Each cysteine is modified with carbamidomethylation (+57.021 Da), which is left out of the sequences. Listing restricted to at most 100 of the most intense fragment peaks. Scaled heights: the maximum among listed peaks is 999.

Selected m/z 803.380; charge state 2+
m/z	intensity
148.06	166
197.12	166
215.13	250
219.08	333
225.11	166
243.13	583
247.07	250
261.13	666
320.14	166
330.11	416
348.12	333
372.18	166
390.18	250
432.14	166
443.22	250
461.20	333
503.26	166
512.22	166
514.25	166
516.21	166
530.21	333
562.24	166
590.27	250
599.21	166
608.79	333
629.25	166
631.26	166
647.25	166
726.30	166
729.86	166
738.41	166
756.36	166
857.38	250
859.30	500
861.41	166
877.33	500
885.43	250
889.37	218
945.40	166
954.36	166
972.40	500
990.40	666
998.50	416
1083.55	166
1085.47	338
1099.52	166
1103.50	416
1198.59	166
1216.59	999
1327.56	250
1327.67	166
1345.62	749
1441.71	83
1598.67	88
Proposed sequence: DMTLEGDDLILEIE (confidence 99%)
Mods: none
Formula: C68H112N14O28S
Calculated monoisotopic mass: 1604.7491 Da
Cleavages seen: 9 of 13
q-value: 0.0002
Measured neutral mass: 1604.745 Da
Residues whose order the peaks leave open: D1-M2, E5-D8
Assignments:
148.06 → y1
219.08 → a2
247.07 → b2
330.11 → b3-H2O
348.12 → b3
372.18 → y3-H2O
390.18 → y3
461.20 → b4
629.25 → b6-H2O
859.30 → b8-H2O
877.33 → b8
972.40 → b9-H2O
990.40 → b9
998.50 → y9-H2O
1085.47 → b10-H2O
1103.50 → b10
1198.59 → b11-H2O
1216.59 → b11
1345.62 → b12

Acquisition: The digesting enzyme was trypsin.